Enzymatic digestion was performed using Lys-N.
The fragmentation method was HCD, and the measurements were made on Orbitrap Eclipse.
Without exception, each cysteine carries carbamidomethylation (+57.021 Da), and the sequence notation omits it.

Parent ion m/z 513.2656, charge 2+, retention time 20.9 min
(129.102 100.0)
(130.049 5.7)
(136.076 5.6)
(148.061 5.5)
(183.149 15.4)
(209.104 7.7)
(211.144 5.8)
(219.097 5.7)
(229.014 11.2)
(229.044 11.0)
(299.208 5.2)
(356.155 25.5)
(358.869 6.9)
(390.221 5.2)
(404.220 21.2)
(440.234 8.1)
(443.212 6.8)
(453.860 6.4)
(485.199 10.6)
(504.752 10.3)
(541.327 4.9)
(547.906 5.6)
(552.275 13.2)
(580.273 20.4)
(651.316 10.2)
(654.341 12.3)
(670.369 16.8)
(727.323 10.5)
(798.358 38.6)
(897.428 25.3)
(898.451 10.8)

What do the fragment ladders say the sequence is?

Precursor record: m/z 513.2656 | charge 2+ | neutral mass 1024.517 Da.

The y-ion series, read from the C-terminus, with a start of 19.018 (water plus a proton):
y1 148.061: +129.043 = E
y2 219.097: +71.036 = A
y3 356.155: +137.058 = H
y4 485.199: +129.044 = E
y6 727.323: +242.124 = a gap that may be E + L/I, or K + N (this step gives no order)
y7 798.358: +71.035 = A
y8 897.428: +99.070 = V
MH+ - last y ion: 128.10 = K

From the N-terminus, the b series, with one proton (1.007) as its origin:
b ion 299.208: +298.201 = residues left unassigned
b ion 541.327: +242.119 = a gap that may be E + L/I, or K + N, or N + Q (this step gives no order)
b ion 670.369: +129.042 = E
Delta (MH+ - H2O - last b): 337.14 = residues left unassigned

These steps get as far as KVA[242.119]EHAE, leaving the gaps open.

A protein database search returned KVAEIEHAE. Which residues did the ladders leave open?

242.119 Da is EI, whose residues add up to 242.127.
Peptide mass: 1024.519 Da (calculated).

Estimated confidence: almost certain
Peak labels: 130.05 -> y1-H2O | 148.06 -> y1 | 209.10 -> internal HA | 211.14 -> b2-NH3 | 219.10 -> y2 | 299.21 -> b3 | 356.16 -> y3 | 404.22 -> b7++ | 443.21 -> internal AEIE | 485.20 -> y4 | 504.75 -> parent-NH3++ | 541.33 -> b5 | 580.27 -> y5-H2O | 670.37 -> b6 | 727.32 -> y6 | 798.36 -> y7 | 897.43 -> y8